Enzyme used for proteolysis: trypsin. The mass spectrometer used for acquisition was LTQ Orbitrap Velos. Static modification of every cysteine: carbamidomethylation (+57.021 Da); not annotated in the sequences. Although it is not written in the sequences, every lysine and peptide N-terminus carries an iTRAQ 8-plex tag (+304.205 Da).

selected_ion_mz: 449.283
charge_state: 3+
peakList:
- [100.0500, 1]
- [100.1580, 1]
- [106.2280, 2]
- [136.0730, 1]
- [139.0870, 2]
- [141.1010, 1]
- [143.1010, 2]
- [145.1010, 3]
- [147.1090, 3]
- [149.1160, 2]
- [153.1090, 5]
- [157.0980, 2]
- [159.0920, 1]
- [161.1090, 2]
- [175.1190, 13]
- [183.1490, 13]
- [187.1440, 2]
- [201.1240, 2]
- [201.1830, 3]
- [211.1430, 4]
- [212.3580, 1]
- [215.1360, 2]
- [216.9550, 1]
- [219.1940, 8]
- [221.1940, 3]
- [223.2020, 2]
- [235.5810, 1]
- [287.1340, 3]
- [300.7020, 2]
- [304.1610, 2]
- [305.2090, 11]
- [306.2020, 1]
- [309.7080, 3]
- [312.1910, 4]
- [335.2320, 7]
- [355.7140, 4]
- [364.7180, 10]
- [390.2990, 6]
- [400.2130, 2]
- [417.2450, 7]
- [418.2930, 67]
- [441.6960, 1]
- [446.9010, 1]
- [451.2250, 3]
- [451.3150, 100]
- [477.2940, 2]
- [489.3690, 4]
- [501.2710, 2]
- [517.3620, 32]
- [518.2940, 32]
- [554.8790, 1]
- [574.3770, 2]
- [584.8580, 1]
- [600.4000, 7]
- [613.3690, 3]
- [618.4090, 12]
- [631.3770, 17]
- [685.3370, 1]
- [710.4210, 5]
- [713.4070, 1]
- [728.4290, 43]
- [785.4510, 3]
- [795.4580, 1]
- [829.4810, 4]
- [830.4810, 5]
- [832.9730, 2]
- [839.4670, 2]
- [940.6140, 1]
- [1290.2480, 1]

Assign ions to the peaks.
175.1190 = y1 +R; 304.1610 = y2 +Q(+0.98); 417.2450 = y3 +L; 518.2940 = y4 +T; 631.3770 = y5 +L; 728.4290 = y6 +P; 364.7180 = y6^2; 829.4810 = y7 +T; 418.2930 = b1 +L; 517.3620 = b2 +V; 618.4090 = b3 +T; 287.1340 = y2-NH3; 400.2130 = y3-NH3; 501.2710 = y4-NH3; 613.3690 = y5-H2O; 710.4210 = y6-H2O; 355.7140 = y6-H2O^2; 600.4000 = b3-H2O; 390.2990 = a1; 489.3690 = a2; 183.1490 = internal-PL-CO; 201.1240 = internal-VT; 211.1430 = internal-PL; 312.1910 = internal-TPL

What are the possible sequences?
LVTPLTLQ(+0.98)R - secure